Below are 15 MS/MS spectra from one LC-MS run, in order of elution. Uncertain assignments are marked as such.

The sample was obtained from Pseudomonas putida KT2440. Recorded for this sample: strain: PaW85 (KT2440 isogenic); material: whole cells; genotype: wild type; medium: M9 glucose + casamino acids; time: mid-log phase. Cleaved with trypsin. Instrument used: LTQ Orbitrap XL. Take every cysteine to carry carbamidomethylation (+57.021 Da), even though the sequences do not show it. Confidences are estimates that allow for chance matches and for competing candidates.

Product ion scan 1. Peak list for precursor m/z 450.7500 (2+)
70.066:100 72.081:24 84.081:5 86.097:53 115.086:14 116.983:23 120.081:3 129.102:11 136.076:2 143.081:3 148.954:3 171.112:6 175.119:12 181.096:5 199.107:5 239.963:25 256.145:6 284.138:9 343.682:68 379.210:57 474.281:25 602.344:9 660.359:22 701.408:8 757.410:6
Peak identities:
175.119,y1 +R
474.281,y3 +LW
660.359,y4 +W
757.410,y5 +P
379.210,y5^2
143.081,b2 +AA
115.086,a2
256.145,internal PW-CO
284.138,internal PW
70.066,immonium P
86.097,immonium L/I
Potential peptides:
1. AAPWLWR at M+1 - fairly high
Taxon: Pseudomonas putida

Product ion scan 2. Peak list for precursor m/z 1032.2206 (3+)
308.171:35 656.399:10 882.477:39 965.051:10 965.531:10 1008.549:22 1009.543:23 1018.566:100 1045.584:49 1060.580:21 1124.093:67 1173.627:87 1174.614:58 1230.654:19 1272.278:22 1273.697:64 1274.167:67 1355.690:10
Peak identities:
656.399,y6
965.051,y18^2
1008.549,y19^2 +S
1124.093,y21^2 +CA
1173.627,y22^2 +V
1273.697,y24^2 +SI
308.171,internal VAH
Potential peptides:
1. LGITYSIVCASPAYIAQHGVAHKPADLLK at M+1 - low

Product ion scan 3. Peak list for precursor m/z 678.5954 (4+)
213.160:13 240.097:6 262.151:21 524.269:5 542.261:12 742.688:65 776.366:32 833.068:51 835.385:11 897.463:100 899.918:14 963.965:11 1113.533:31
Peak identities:
542.261,y8^2
835.385,y14^2
899.918,y15^2 +E
963.965,y16^2 +K
1113.533,y19^2 +PAM
742.688,y19^3
776.366,y20^3 +T
833.068,y22^3 +GI
213.160,b2 +LV
Potential peptides:
1. LVGITPAMKEGSDLVDFSERYPER at M+2 - fairly high
Taxon: Pseudomonas putida

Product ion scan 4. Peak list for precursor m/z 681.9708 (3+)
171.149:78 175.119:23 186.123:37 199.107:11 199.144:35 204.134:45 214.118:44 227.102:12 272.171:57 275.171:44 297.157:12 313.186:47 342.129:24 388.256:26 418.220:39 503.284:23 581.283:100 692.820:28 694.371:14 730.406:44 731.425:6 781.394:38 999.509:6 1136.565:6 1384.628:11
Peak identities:
175.119,y1 +R
418.220,y3 +GW
581.283,y4 +Y
694.371,y5 +I
781.394,y6 +S
Potential peptides:
1. GGDSLMAVGDDDQSIYGWR at M+2 - medium
2. DGGSLMAVGDDDQSIYGWR at M+2 - very low
The evidence is split between these peptides.

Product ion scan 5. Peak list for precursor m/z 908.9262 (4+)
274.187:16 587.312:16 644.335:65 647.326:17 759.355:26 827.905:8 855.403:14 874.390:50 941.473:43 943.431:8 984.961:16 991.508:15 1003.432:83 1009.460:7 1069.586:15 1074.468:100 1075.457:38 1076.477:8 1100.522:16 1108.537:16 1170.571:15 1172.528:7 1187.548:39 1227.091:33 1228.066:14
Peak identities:
274.187,y2 +VR
587.312,y5 +PSE
644.335,y6 +G
759.355,y7 +D
874.390,y8 +D
1003.432,y9 +E
1074.468,y10 +A
1187.548,y11 +L
943.431,b17^2
1172.528,b21^2
984.961,b18-H2O^2
Potential peptides:
1. LLAQEEEAERGSNCLNATVEEVLAEDDGPSEVR at M+3 - medium

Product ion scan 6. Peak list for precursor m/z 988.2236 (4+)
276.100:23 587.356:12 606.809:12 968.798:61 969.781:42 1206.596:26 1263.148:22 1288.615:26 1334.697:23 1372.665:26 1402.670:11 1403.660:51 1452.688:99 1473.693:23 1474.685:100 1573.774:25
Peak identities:
1452.688,y26^2
968.798,y26^3
276.100,b3 +AGM(ox)
1372.665,b14
1288.615,b24^2
Potential peptides:
1. AGM(ox)LEDLNALPSGSIVVLHACCHNPTGVDLNLDDWK at M+2 - low

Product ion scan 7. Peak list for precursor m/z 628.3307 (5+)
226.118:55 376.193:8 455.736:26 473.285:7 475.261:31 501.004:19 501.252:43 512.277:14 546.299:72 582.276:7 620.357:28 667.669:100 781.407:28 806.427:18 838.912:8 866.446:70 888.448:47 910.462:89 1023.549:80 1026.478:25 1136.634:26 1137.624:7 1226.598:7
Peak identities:
866.446,y7
1026.478,y8 +C
582.276,y9^2 +H
838.912,y14^2
888.448,y15^2 +V
667.669,y17^3 +PQ
910.462,b8
455.736,b8^2
1023.549,b9 +L
512.277,b9^2
1136.634,b10 +L
376.193,y6-H2O^2
226.118,internal PQ
Potential peptides:
1. ADRLPLDELLPQVDALTLHCPLNEHTR at M+1 - fairly high
Taxon: Pseudomonas putida

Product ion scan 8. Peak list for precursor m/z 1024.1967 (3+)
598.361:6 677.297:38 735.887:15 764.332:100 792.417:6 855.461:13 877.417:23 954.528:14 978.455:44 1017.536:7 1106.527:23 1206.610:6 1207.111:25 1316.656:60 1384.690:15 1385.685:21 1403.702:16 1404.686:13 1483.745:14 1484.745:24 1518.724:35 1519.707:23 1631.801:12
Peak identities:
677.297,y6
764.332,y7 +S
877.417,y8 +I
978.455,y9 +T
1106.527,y10 +Q
1316.656,y12 +PI
1403.702,y13 +S
1518.724,y14 +D
1631.801,y15 +I
598.361,b7
855.461,b9 +QE
954.528,b10 +V
1385.685,y13-H2O
Potential peptides:
1. AAALSALQEVGAEQVIDSPIQTISGGEMQR at M+1 - fairly high
Taxon: Pseudomonas putida

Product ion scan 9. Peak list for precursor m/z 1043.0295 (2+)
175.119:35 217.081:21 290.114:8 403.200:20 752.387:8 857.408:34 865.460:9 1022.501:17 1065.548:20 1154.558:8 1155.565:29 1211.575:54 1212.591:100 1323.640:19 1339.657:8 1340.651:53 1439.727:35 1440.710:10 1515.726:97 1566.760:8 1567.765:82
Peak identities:
175.119,y1 +R
1154.558,y9
1211.575,y10 +G
1339.657,y11 +Q
1566.760,y14 +GAV
403.200,b4
1155.565,b12-NH3
290.114,internal SMA
1340.651,y11+i
1567.765,y14+i
Potential peptides:
1. ISMAIGAVQGPFDCYLALR at M+3 - fairly high
Taxon: Pseudomonas putida

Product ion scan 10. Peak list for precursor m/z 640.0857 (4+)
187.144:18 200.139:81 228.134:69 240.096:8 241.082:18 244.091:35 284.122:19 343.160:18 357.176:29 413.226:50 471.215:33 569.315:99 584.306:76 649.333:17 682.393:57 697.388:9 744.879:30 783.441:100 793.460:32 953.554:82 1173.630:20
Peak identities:
413.226,y3 +HTR
569.315,y5 +GV
682.393,y6 +L
783.441,y7 +T
953.554,y9 +GL
1173.630,y11 +GY
744.879,y14^2 +NNS
228.134,b2 +NL
343.160,b3 +D
471.215,b4 +Q
584.306,b5 +L
697.388,b6 +I
200.139,a2
244.091,internal DQ
357.176,internal LDQ
Potential peptides:
1. NLDQLIEQINNSGYGLTLGVHTR at M+2 - fairly high

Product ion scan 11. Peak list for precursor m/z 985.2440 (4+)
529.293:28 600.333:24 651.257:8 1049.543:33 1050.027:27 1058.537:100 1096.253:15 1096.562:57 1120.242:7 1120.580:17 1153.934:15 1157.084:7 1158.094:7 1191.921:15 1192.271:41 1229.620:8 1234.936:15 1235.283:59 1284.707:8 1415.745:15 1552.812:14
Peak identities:
529.293,y5
600.333,y6 +A
1284.707,y12
1415.745,y13 +M
1552.812,y14 +H
1049.543,y19^2
1157.084,y21^2 +SQ
1058.537,y29^3
1096.253,y30^3 +L
1191.921,y33^3 +DTA
1234.936,y34^3 +E
651.257,b6
Potential peptides:
1. AYEDTALPIGHNQTISQPFMVAHMSELLLEAGPLDK at M+1 - fairly high
Taxon: Pseudomonas putida

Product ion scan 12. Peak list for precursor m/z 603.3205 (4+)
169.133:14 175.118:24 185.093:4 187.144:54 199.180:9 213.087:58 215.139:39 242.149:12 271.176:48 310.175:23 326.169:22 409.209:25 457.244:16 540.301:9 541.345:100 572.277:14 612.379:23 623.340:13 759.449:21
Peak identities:
175.118,y1 +R
541.345,y5
271.176,y5^2
612.379,y6 +A
759.449,y7 +F
185.093,internal PS
Potential peptides:
1. DSGPFLFGKPSLADAFFAPVAVR at M+1 - low

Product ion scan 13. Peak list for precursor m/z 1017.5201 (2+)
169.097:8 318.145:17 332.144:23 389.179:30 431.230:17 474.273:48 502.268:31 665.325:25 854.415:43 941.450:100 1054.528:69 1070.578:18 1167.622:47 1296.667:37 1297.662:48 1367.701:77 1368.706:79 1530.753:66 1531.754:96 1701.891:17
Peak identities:
854.415,y8
941.450,y9 +S
1054.528,y10 +L
1167.622,y11 +L
1296.667,y12 +E
1367.701,y13 +A
1530.753,y14 +Y
169.097,b2 +AP
389.179,b4 +YG
502.268,b5 +L
665.325,b6 +Y
474.273,a5
318.145,internal PYG
431.230,internal PYGL
1297.662,y12+i
1368.706,y13+i
1531.754,y14+i
Potential peptides:
1. APYGLYAELLSGTAFTMAR at M+2 - high
Taxon: Pseudomonas putida

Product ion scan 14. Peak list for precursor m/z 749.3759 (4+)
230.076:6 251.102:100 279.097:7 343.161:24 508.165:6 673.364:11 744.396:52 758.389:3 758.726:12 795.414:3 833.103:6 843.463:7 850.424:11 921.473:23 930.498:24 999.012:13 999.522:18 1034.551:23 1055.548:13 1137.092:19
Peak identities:
850.424,y7
921.473,y8 +A
1034.551,y9 +I
999.012,y18^2
1055.548,y19^2 +L
1137.092,y20^2 +Y
758.389,y20^3
279.097,b2 +DY
508.165,b4 +ND
251.102,a2
230.076,internal ND
343.161,internal NDL
758.726,y20^3+i
999.522,y18^2+i
Potential peptides:
1. DYNDLVYLTADEKYAAIIADIKESMK at M+2 - fairly high
Taxon: Pseudomonas putida

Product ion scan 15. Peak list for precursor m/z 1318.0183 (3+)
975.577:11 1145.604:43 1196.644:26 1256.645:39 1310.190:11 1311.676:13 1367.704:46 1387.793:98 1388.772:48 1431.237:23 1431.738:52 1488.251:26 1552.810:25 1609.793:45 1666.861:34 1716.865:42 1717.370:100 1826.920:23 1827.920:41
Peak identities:
1387.793,y12
1145.604,y21^2
1310.190,y24^2 +DIT
1367.704,y25^2 +N(deam)
1431.738,y26^2 +Q
1488.251,y27^2 +L
1552.810,y28^2 +E
1666.861,y30^2 +LD
1717.370,y31^2 +T
1431.237,b27^2
1311.676,precursor-H2O^3
Potential peptides:
1. LAIGYTLDELQN(deam)DITGGRTPASFEPSIDYVVTKLPR at M+1 - medium
2. LAIGYTLDELQNDITGGRTPASFEPSIDYVVTKLPR at M+2 - very low
The 1 Da shift has two readings: isotope or deamidation.
Taxon: Pseudomonas putida